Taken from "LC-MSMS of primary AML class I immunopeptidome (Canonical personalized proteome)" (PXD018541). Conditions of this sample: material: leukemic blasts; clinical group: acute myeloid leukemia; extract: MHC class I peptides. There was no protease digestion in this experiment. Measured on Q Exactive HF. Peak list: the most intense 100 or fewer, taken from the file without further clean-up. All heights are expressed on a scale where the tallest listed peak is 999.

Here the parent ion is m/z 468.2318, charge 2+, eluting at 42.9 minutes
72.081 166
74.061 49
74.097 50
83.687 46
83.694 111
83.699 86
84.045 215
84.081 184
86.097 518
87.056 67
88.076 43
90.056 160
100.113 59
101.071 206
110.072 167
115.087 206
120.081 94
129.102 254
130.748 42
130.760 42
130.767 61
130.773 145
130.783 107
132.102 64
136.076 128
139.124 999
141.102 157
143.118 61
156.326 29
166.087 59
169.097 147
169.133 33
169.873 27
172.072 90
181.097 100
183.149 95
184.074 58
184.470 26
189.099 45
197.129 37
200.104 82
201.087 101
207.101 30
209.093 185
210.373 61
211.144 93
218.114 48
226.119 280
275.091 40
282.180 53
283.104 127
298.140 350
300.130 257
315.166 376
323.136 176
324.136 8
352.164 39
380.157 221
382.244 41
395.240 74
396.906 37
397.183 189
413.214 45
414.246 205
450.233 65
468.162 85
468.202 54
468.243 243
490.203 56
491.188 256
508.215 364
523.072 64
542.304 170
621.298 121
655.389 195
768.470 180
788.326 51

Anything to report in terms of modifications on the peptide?
Yes. What should be reported: cyclisation to pyroglutamate on the N-terminus.

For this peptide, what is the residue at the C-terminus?
A, that is, alanine.

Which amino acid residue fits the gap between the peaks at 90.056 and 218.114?
With a residue mass of 128.059, glutamine (Q) matches the gap of 128.058.

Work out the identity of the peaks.
90.056 y1 +A | 218.114 y2 +Q | 315.166 y3 +P | 209.093 b2 +(pyro)-QP | 323.136 b3 +N | 380.157 b4 +G | 508.215 b5 +Q | 621.298 b6 +I | 200.104 y2-H2O | 201.087 y2-NH3 | 298.140 y3-NH3 | 490.203 b5-H2O | 491.188 b5-NH3 | 84.045 a1 | 181.097 a2 | 352.164 a4 | 300.130 int. NGQ | 397.183 int. PNGQ | 413.214 int. NGQI | 86.097 immonium L/I | 87.056 immonium N | 101.071 immonium Q | 324.136 b3 13C

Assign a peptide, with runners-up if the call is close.
1) (pyro)-QPNGQIPQA, 0.99

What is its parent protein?
Amyloid beta A4 precursor protein-binding family B member 1-interacting protein (APBB1IP, Q7Z5R6), residues 464 to 472.

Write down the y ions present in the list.
y1, y2 and y3.

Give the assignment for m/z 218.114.
Peak at m/z 218.114, assigned y2: the last 2 residues (QA), charge 1+.